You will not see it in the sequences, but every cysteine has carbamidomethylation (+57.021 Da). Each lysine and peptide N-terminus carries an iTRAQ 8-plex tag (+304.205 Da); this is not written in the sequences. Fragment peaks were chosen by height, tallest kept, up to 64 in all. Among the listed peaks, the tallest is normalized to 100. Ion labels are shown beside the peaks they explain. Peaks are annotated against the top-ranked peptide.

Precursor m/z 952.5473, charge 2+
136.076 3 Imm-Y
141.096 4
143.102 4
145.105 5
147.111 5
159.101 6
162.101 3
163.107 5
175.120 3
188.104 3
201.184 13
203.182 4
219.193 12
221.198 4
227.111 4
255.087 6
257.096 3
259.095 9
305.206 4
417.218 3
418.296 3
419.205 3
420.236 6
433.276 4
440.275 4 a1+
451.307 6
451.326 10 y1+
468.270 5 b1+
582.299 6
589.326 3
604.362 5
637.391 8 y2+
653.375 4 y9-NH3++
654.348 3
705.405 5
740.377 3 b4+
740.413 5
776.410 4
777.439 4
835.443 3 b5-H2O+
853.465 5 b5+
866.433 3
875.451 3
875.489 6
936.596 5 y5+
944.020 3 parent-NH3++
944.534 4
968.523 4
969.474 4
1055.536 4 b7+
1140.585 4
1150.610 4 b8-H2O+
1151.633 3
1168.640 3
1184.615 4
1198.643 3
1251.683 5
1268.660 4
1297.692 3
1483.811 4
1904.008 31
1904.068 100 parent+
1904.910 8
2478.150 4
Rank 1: YNASIDSLVWK
Reliability: probable, 90%
Molecular formula: C74[13C]14H138N20[15N]2O24; Mass error: +7.1 ppm; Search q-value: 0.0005; Protein: MHD domain-containing protein (Ahy_A01g003191, A0A445ESM4); Species: Arachis hypogaea; Residues the ladder does not order: N2-S4, L8-V9

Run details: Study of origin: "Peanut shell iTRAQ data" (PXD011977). The sample derives from Arachis hypogaea. Sample conditions: run type: fraction series; material: shell; extract: high-pH reversed-phase peptide fraction; itraq channels: mixed treatment conditions. Enzyme: trypsin. Tandem mass spectra were obtained on TripleTOF 5600.